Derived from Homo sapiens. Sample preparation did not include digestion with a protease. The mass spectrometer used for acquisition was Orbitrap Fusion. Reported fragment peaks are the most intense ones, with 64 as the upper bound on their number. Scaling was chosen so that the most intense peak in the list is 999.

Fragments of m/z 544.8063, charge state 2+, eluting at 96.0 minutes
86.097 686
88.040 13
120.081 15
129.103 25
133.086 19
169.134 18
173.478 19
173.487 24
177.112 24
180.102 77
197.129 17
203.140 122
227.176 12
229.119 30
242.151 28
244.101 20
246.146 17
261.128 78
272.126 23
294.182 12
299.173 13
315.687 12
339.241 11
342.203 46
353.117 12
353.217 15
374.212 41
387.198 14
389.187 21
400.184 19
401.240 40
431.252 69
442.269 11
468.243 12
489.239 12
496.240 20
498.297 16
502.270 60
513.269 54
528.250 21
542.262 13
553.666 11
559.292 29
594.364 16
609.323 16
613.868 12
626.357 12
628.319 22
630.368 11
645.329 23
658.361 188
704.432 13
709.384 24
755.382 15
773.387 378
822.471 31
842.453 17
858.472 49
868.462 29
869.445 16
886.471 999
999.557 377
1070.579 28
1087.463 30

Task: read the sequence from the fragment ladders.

From precursor m/z 544.8063 and charge 2+, the neutral mass comes to 1087.598 Da.

Series: b; read from: N-terminus; start: a proton (1.007):
b2 261.128: +260.121 = a gap that could be L/I + M(+15.99), or P + Y
b3 374.212: +113.084 = L/I
b4 502.270: +128.058 = Q
b5 559.292: +57.022 = G
b6 658.361: +99.069 = V
b7 773.387: +115.026 = D
b8 886.471: +113.084 = L/I
b9 999.557: +113.086 = L/I
End of the b ladder to MH+ - H2O: 71.04 = A

Reading, N- to C-terminus: <260.121>LQGVDLLA (unresolved stretches are given as masses). I and L are not distinguished.

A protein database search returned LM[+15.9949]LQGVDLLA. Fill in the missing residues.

- LM[+15.9949]: calculated 260.119, observed 260.121
Calculated mass 1087.595 Da; observed 1087.598 Da.

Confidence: 0.99
Explained peaks:
203.140,y2
431.252,y4
261.128,b2
374.212,b3
502.270,b4
559.292,b5
658.361,b6
773.387,b7
886.471,b8
999.557,b9
197.129,b2-CH4SO
542.262,b5-NH3
594.364,b6-CH4SO
755.382,b7-H2O
822.471,b8-CH4SO
868.462,b8-H2O
869.445,b8-NH3
630.368,a6
858.472,a8
227.176,int(LL)
229.119,int(DL)
242.151,int(LQ)
272.126,int(GVD)
299.173,int(LQG)
342.203,int(DLL)
389.187,int(M[+15.9949]LQ)
400.184,int(QGVD)
86.097,imm(L/I)
88.040,imm(D)